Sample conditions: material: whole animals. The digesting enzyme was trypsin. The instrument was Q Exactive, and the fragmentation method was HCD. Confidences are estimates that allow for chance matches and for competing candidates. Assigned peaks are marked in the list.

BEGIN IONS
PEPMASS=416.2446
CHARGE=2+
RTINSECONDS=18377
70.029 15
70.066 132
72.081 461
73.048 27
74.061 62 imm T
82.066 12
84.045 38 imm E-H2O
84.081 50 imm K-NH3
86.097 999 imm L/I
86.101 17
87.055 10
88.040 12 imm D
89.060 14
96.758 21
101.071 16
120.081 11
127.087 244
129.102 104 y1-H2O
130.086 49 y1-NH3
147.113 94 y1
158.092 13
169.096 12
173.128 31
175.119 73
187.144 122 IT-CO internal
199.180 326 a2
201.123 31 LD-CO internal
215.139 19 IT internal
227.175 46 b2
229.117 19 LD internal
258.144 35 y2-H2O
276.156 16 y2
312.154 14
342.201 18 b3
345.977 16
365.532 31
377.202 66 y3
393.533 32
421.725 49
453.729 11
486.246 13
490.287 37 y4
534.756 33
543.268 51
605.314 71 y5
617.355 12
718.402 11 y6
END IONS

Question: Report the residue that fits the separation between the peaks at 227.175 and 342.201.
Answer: The difference is 115.026, which corresponds to aspartate (D), residue mass 115.027.

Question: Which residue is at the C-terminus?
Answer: Lysine, i.e. K.

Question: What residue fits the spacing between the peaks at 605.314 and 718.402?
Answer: A difference of 113.088 is observed; it matches leucine or isoleucine (L/I), residue mass 113.084.

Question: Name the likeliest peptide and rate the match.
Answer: LLDITEK (secure, 99%)

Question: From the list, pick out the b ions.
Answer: b2 and b3.

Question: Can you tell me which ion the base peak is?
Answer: What appears at m/z 86.097 is imm L/I, namely the immonium ion of leucine or isoleucine.

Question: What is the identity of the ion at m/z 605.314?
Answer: Identity of m/z 605.314: y5 - the last 5 residues (DITEK), charge 1+.

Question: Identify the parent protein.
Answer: EGF-like domain-containing protein (TRIADDRAFT_61862, B3SC70, Trichoplax adhaerens), residues 89 to 95.